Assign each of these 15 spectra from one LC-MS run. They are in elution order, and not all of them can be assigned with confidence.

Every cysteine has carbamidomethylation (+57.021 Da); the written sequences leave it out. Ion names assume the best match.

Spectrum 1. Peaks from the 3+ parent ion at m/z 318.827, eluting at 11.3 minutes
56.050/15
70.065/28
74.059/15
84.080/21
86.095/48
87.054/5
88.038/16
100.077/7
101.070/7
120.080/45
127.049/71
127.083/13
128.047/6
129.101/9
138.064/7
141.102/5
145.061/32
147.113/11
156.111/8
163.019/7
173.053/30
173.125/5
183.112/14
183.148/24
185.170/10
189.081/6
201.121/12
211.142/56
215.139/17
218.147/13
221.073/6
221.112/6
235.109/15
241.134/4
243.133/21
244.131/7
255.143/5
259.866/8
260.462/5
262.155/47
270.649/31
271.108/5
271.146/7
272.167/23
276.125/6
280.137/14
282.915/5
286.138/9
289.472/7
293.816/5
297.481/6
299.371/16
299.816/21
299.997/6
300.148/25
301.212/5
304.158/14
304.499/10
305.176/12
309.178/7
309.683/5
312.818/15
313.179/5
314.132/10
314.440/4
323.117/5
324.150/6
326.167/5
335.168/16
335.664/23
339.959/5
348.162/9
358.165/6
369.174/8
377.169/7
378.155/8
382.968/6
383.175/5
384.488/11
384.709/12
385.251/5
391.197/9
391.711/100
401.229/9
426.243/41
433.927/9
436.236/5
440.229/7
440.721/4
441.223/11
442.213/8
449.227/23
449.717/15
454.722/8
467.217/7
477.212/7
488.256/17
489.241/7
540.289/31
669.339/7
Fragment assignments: no ion series assigned
Potential peptides: unknown

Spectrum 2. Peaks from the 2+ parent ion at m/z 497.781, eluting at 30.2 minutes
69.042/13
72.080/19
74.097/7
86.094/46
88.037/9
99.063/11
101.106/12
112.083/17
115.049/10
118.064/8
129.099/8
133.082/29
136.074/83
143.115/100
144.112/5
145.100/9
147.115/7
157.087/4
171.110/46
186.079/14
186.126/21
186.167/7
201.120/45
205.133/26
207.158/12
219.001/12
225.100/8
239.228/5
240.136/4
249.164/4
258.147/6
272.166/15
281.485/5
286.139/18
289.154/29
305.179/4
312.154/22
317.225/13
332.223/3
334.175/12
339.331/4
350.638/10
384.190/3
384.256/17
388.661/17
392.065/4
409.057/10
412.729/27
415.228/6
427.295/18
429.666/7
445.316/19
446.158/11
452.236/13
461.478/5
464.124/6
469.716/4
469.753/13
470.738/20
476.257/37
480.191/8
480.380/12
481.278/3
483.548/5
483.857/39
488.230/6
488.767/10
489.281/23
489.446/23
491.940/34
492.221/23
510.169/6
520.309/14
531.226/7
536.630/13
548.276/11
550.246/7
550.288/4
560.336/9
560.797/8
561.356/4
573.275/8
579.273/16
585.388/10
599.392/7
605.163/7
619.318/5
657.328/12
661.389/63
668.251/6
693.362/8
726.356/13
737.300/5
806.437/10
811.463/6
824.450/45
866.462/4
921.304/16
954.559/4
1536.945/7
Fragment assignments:
147.115,y1
332.223,y3
445.316,y4
560.336,y5
661.389,y6
824.450,y7
412.729,y7++
171.110,b2
334.175,b3
550.246,b5
806.437,y7-H2O
143.115,a2
488.767,parent-H2O++
286.139,internal DIG
86.094,immonium L/I
101.106,immonium K
136.074,immonium Y
Potential peptides:
  GLYTDIGKK, 99%
Cleavages seen: 6 of 8 | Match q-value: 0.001 | Source protein: Mitochondrial outer membrane protein porin of 34 kDa (L484_001516, W9QZM5)

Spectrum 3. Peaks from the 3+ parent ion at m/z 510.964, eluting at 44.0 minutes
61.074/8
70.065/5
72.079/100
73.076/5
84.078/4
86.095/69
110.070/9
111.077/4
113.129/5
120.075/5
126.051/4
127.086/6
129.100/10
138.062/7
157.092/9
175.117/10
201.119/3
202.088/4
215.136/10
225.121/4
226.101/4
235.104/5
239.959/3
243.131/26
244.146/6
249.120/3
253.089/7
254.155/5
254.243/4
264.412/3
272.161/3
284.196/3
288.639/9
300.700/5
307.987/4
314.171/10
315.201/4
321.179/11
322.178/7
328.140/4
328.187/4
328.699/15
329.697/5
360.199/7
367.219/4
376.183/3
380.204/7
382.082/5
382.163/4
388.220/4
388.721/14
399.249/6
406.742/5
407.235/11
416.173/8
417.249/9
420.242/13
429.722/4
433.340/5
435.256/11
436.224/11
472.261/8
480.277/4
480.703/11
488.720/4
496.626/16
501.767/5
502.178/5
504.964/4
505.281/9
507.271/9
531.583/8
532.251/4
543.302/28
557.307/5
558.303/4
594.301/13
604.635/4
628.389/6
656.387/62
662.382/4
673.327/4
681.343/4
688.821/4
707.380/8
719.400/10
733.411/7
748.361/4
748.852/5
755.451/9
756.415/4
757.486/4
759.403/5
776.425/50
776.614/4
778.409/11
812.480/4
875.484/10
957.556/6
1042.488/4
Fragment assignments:
321.179,y3
420.242,y4
662.382,y6
719.400,y7
360.199,y7++
776.425,y8
388.721,y8++
875.484,y9
201.119,b3++
472.261,b4
543.302,b5
272.161,b5++
656.387,b6
328.699,b6++
755.451,b7
812.480,b8
406.742,b8++
435.256,b9++
759.403,y8-NH3
380.204,y8-NH3++
557.307,y12-NH3++
628.389,a6
504.964,parent-H2O+++
505.281,parent-NH3+++
284.196,internal AIV
70.065,immonium P
72.079,immonium V
86.095,immonium L/I
Potential peptides:
  RPFAAIVGGAK[Carbamyl]VSSK, 85%
  anything else, 15%
Cleavages seen: 9 of 14 | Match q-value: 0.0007 | Source protein: Phosphoglycerate kinase (L484_003013, W9QWX1)

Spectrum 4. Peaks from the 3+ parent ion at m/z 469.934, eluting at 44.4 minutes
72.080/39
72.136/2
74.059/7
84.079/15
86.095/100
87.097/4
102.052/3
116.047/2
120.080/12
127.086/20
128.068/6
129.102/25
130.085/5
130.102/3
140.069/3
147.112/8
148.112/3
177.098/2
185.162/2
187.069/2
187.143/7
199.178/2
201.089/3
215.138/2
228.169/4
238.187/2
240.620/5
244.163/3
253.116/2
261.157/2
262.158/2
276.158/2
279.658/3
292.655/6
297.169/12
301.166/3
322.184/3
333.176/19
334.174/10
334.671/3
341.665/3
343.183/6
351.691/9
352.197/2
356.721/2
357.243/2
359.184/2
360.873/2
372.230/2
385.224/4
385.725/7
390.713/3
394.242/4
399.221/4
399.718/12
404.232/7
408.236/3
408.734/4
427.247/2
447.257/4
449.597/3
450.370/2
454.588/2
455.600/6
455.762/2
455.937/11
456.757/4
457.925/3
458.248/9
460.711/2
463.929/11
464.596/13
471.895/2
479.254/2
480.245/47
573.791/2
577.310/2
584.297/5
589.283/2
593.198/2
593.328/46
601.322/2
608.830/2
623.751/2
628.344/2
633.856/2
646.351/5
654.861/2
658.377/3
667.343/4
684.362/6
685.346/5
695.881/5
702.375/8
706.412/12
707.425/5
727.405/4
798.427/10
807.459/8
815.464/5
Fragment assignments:
147.112,y1
74.059,y1++
276.158,y2
333.176,y3
480.245,y4
593.328,y5
297.169,y5++
706.412,y6
807.459,y7
404.232,y7++
654.861,y11++
228.169,b2
601.322,b5
301.166,b5++
702.375,b6
351.691,b6++
815.464,b7
408.236,b7++
129.102,y1-H2O
130.085,y1-NH3
646.351,y11-NH3++
584.297,b5-NH3
292.655,b5-NH3++
684.362,b6-H2O
685.346,b6-NH3
343.183,b6-NH3++
798.427,b7-NH3
399.718,b7-NH3++
463.929,parent-H2O+++
187.069,internal GE
187.143,internal TL-CO
215.138,internal TL
261.157,internal LF
72.080,immonium V
86.095,immonium L/I
120.080,immonium F
87.097,immonium L/I 13C
Potential peptides:
  VKDSK[Carbamyl]TLLFGEK, 90%
Cleavages seen: 9 of 11 | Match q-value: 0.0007 | Source protein: Glyceraldehyde-3-phosphate dehydrogenase (L484_006727, W9RTC6)

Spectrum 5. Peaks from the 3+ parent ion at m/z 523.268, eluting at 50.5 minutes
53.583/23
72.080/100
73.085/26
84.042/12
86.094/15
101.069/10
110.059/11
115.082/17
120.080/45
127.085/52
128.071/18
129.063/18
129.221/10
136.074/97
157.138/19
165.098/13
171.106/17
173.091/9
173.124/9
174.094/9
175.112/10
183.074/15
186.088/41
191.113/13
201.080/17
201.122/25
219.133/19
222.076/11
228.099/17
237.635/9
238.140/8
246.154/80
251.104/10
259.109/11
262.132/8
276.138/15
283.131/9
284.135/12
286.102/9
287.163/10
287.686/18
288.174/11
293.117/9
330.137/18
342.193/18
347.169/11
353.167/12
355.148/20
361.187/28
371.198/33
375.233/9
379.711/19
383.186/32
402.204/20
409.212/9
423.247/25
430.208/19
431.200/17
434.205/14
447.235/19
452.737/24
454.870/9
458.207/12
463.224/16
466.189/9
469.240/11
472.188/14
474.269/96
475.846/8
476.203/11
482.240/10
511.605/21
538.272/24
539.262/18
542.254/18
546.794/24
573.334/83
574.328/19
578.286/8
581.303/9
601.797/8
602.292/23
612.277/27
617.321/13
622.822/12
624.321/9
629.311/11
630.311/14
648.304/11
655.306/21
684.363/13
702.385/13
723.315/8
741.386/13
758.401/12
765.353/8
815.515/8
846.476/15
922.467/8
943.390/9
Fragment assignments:
246.154,y2
361.187,y3
474.269,y4
237.635,y4++
573.334,y5
758.401,y7
379.711,y7++
546.794,y9++
684.363,y11++
434.205,b7++
342.193,y6-H2O++
741.386,y7-NH3
371.198,y7-NH3++
452.737,y8-NH3++
538.272,y9-NH3++
183.074,b2-H2O
458.207,b4-H2O
629.311,b5-H2O
539.262,b9-NH3++
173.091,a2
186.088,internal GQ
347.169,internal AFQ
447.235,internal FQK[Carbamyl]
72.080,immonium V
86.094,immonium L/I
101.069,immonium Q
120.080,immonium F
136.074,immonium Y
Potential peptides:
  EAFQK[Carbamyl]YGQVIDAR, 85%
  anything else, 15%
Cleavages seen: 8 of 12 | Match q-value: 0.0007 | Source protein: Glycine-rich RNA-binding protein 2 (L484_007114, W9RRE1)

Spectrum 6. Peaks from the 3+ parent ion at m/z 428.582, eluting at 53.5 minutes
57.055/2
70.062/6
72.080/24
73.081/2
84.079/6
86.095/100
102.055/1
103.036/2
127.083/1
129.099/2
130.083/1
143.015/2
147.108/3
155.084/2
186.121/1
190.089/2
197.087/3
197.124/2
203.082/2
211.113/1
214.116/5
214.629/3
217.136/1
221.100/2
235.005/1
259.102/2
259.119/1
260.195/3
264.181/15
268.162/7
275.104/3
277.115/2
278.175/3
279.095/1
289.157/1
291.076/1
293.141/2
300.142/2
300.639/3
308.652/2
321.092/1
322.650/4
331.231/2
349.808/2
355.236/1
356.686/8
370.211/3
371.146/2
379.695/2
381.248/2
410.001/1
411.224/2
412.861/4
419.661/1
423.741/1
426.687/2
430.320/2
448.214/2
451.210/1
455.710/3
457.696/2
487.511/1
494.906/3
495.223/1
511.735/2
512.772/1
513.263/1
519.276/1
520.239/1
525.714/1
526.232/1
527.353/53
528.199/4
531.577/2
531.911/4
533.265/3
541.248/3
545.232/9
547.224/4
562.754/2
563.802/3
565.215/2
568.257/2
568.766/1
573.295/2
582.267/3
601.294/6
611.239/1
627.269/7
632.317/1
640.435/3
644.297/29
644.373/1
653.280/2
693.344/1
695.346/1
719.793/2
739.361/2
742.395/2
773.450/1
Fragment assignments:
260.195,y2
331.231,y3
527.353,y5
264.181,y5++
640.435,y6
545.232,b5
644.297,b6
322.650,b6++
512.772,b10++
528.199,b5-NH3
627.269,b6-NH3
739.361,b7-H2O
186.121,internal NV-CO
214.116,internal NV
259.102,internal SGN
268.162,internal PVA
381.248,internal LPVA
70.062,immonium P
72.080,immonium V
84.079,immonium K-NH3
86.095,immonium L/I
Potential peptides:
  [Carbamyl]-DKSGNVLPVALK, 20%
  DK[Carbamyl]SGNVLPVALK, 15%
  anything else, 65%
Too few site-determining ions to place the modification firmly.

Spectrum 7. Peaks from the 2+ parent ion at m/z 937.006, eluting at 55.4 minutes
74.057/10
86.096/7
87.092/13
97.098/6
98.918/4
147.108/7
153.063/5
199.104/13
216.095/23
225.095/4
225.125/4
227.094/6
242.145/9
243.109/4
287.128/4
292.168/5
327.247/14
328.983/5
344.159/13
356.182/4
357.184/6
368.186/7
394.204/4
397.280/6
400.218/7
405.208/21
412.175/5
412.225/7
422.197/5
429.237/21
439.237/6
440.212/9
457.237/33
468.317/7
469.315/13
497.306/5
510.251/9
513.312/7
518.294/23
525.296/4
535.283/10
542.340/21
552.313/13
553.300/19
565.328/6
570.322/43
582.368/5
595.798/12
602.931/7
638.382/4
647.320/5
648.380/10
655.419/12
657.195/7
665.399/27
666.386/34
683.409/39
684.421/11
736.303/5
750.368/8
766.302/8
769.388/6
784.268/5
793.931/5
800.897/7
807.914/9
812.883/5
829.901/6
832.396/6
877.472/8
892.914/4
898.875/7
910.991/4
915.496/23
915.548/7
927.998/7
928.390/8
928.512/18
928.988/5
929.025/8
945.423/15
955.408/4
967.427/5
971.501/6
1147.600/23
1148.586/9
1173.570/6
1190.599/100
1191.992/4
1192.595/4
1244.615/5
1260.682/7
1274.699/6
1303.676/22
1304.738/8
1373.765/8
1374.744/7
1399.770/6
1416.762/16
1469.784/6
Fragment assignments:
405.208,y4
518.294,y5
877.472,y8
1190.599,y11
595.798,y11++
1303.676,y12
1416.762,y13
793.931,y15++
216.095,b2
287.128,b3
344.159,b4
457.237,b5
570.322,b6
683.409,b7
1173.570,y11-NH3
439.237,b5-H2O
440.212,b5-NH3
552.313,b6-H2O
553.300,b6-NH3
665.399,b7-H2O
666.386,b7-NH3
927.998,parent-H2O++
243.109,internal NAG
397.280,internal GILL
86.096,immonium L/I
Potential peptides:
  TNAGILLPESSTK[Carbamyl]LNSGK, 85%
  anything else, 15%
Cleavages seen: 9 of 17 | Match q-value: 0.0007 | Source protein: Protein groES (L484_010016, W9QG08)

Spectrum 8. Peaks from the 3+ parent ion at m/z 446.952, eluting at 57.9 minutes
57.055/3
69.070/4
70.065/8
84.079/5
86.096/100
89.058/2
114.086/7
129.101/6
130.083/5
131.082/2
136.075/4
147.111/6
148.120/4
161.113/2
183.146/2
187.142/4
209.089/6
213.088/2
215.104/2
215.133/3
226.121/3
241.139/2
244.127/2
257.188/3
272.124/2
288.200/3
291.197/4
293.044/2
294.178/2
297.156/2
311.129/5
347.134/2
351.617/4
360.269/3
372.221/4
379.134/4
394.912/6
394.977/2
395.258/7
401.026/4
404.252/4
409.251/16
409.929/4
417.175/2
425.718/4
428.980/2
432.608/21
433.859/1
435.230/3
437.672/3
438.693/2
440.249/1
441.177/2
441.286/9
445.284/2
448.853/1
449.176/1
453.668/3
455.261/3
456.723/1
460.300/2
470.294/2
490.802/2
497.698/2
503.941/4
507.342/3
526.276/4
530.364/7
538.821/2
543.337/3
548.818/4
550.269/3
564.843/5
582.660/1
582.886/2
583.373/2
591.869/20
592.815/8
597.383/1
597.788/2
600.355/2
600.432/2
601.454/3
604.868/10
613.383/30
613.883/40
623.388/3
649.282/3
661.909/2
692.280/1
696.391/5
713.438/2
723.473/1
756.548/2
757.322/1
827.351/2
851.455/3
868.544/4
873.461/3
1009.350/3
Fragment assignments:
147.111,y1
530.364,y4
756.548,y6
507.342,y8++
564.843,y9++
613.383,y10++
409.251,y10+++
696.391,b6
129.101,y1-H2O
868.544,y7-NH3
604.868,y10-NH3++
538.821,b9-NH3++
183.146,a2
70.065,immonium P
86.096,immonium L/I
613.883,y10++ 13C
Potential peptides:
  IPDKEILK[Carbamyl]IVK, 85%
  anything else, 15%
Cleavages seen: 7 of 10 | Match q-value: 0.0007

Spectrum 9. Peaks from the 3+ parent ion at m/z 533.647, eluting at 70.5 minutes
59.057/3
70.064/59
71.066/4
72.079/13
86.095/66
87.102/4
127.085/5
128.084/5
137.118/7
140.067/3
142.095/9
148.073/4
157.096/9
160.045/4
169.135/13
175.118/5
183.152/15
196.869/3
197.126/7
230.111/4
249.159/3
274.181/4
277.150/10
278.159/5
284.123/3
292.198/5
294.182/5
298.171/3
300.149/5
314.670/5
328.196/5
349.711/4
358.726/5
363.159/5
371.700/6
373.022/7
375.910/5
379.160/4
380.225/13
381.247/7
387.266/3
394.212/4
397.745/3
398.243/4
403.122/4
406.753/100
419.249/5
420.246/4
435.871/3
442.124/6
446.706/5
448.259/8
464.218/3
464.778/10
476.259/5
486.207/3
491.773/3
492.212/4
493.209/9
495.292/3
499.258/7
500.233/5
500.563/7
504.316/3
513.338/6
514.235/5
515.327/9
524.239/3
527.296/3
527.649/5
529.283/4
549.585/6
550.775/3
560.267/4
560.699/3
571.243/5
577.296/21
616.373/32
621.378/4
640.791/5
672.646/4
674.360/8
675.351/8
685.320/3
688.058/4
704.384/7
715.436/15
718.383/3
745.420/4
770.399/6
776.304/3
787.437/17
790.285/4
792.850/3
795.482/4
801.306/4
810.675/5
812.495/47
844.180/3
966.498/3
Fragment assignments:
175.118,y1
274.181,y2
387.266,y3
515.327,y4
616.373,y5
715.436,y6
812.495,y7
406.753,y7++
277.150,b2
448.259,b3
577.296,b4
674.360,b5
787.437,b6
394.212,b6++
349.711,y6-NH3++
795.482,y7-NH3
397.745,y7-H2O++
398.243,y7-NH3++
560.267,b4-NH3
770.399,b6-NH3
704.384,b12-NH3++
249.159,a2
527.649,parent-H2O+++
197.126,internal PV
230.111,internal TQ
70.064,immonium P
72.079,immonium V
86.095,immonium L/I
71.066,immonium P 13C
Potential peptides:
  LYK[Carbamyl]EPIPVTQLVR, 60%
  [Carbamyl]-LYKEPIPVTQLVR, 25%
Too few site-determining ions to place the modification firmly.

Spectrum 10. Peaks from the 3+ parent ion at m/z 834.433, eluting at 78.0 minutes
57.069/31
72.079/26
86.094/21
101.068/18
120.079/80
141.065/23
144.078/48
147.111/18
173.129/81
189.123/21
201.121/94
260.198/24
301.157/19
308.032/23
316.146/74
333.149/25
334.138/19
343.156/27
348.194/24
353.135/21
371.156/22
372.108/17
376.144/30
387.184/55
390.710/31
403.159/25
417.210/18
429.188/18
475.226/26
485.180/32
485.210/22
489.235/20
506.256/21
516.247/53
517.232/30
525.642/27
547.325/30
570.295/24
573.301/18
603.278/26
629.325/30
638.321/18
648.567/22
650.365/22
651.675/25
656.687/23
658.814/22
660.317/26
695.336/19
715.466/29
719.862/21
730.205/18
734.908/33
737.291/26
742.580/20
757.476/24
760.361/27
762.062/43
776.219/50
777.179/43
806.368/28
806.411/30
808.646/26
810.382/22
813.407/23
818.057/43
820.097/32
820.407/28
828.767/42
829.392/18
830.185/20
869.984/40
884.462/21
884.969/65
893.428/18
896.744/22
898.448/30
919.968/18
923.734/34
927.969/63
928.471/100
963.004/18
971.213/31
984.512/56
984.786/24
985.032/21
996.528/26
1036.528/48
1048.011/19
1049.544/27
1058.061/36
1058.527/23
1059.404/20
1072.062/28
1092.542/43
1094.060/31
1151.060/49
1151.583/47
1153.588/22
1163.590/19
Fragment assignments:
147.111,y1
260.198,y2
719.862,y13++
884.462,y16++
927.969,y17++
984.512,y18++
1058.061,y19++
1151.060,y21++
201.121,b2
316.146,b3
387.184,b4
301.157,y5-NH3++
1058.527,y10-NH3
1049.544,y19-NH3++
516.247,b5-H2O
629.325,b6-H2O
173.129,a2
828.767,parent-NH3+++
334.138,internal DAF
86.094,immonium L/I
120.079,immonium F
928.471,y17++ 13C
Potential peptides:
  SLDAFLSGK[Carbamyl]TYISGDALTKDDIK, 25%
  SLDAFLSGKTYISGDALTKDDIK[Carbamyl], 10%
  anything else, 65%
Too few site-determining ions to place the modification firmly.

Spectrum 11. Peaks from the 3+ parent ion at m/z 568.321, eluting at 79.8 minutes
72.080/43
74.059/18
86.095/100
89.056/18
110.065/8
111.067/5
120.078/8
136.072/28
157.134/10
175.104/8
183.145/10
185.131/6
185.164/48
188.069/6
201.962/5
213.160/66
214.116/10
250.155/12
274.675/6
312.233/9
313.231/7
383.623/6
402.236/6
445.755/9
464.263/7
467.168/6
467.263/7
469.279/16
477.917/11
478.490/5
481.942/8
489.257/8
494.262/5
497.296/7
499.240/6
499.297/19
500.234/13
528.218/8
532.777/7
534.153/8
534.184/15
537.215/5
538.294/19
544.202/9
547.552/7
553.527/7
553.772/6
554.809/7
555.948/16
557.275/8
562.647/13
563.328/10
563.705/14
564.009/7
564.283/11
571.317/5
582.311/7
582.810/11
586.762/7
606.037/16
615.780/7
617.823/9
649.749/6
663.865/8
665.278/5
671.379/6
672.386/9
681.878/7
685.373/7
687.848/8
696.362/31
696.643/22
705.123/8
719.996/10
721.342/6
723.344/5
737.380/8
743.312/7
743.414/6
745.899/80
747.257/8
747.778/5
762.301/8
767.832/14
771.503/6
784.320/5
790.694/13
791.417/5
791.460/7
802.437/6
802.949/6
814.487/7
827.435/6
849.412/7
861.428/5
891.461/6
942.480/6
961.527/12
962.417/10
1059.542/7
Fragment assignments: no ion series assigned
Potential peptides: unknown

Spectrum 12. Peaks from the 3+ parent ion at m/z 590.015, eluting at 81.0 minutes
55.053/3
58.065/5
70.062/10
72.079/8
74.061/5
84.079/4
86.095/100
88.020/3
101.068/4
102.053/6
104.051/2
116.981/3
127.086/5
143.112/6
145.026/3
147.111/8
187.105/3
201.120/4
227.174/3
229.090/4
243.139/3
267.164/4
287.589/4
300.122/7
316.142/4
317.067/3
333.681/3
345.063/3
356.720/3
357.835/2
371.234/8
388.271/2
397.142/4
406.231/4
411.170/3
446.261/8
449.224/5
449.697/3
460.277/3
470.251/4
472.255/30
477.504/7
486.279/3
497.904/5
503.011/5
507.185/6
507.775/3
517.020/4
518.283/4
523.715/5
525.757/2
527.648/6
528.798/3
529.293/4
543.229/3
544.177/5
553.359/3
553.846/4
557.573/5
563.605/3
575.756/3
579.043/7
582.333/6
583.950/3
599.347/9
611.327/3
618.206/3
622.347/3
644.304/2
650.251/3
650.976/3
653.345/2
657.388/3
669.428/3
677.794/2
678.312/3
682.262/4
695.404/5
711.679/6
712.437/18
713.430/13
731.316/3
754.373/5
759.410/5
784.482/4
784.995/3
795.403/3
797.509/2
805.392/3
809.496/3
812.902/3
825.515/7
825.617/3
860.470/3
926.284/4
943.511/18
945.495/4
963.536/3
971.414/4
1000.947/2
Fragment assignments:
147.111,y1
74.061,y1++
446.261,y4
759.410,y7
943.511,y9
472.255,y9++
528.798,y10++
599.347,b6
712.437,b7
356.720,b7++
825.515,b8
582.333,b6-NH3
695.404,b7-NH3
187.105,internal VS
227.174,internal LL
70.062,immonium P
72.079,immonium V
86.095,immonium L/I
Potential peptides:
  [Carbamyl]-AKGVSLLLPSDVVIADK, 20%
  AK[Carbamyl]GVSLLLPSDVVIADK, 10%
  anything else, 70%
Too few site-determining ions to place the modification firmly.

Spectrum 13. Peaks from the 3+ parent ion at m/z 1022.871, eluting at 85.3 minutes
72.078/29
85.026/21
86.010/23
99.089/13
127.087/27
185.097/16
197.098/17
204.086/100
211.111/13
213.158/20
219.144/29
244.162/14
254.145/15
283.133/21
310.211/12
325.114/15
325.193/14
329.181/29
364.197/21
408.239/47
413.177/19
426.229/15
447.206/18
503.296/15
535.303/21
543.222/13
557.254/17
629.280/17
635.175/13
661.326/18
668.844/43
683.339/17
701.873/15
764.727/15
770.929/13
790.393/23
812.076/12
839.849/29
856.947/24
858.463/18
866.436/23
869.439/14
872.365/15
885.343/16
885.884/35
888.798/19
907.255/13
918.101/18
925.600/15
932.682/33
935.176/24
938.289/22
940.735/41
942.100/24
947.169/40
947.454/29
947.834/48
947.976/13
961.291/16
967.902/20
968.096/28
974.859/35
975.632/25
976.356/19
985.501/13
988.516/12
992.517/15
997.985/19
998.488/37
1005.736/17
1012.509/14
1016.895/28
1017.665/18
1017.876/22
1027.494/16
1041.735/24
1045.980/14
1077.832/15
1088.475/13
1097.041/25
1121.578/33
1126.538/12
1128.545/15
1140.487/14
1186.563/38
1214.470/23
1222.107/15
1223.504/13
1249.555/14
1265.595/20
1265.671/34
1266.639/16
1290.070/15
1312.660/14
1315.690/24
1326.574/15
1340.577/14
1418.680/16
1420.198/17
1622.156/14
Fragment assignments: no ion series assigned
Potential peptides: not identified

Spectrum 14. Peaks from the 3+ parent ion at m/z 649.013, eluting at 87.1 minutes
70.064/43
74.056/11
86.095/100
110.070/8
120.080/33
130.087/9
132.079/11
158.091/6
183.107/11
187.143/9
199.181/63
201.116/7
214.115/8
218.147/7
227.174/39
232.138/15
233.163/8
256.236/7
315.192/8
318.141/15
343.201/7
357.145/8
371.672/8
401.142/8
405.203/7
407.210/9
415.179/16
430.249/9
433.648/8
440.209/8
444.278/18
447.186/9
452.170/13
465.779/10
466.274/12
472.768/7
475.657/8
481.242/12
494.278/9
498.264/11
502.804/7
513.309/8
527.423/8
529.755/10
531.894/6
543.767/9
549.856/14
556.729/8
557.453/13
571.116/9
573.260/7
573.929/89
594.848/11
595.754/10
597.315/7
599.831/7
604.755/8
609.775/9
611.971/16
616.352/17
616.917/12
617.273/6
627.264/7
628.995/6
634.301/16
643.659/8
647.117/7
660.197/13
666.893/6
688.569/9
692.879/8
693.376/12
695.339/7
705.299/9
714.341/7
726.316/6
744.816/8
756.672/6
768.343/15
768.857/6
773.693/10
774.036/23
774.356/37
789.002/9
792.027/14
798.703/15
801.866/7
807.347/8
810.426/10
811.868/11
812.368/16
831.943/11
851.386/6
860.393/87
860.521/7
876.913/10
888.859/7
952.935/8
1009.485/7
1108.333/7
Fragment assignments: no ion series assigned
Potential peptides: no reliable match

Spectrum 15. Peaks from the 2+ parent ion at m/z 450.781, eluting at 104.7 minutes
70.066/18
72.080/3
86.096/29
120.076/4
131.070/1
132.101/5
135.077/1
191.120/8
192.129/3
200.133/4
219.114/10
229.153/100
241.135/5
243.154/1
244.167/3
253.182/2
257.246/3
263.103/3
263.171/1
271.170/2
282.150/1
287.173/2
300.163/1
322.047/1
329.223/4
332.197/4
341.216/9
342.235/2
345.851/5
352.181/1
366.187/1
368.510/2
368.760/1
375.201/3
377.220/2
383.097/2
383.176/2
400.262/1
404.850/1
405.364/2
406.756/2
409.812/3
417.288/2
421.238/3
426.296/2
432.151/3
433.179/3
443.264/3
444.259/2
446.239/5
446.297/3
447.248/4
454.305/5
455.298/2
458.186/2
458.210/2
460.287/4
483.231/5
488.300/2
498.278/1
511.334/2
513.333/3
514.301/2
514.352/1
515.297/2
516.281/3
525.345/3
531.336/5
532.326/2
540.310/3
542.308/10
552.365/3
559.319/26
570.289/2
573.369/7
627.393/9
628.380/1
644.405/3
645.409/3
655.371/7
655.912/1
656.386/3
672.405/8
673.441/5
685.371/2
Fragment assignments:
132.101,y1
229.153,y2
342.235,y3
219.114,b2
332.197,b3
446.239,b4
559.319,b5
672.405,b6
655.371,b6-NH3
191.120,a2
644.405,a6
341.216,internal LNL
375.201,internal FLN
70.066,immonium P
86.096,immonium L/I
Potential peptides:
  AFLNLIPL, 98%
Cleavages seen: 6 of 7 | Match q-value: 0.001 | Source protein: 60S acidic ribosomal protein P0 (L484_026391, W9R644)

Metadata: The sample was prepared from Morus alba. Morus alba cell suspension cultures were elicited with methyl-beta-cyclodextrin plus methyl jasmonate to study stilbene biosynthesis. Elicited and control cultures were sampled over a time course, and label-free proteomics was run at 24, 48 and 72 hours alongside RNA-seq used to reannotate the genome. Conditions of this sample: material: suspension culture cells; extract: total protein, phenol extraction, tryptic digest. Digested with trypsin. The measurements used 6550 iFunnel Q-TOF LC/MS as the mass spectrometer and CID for fragmentation.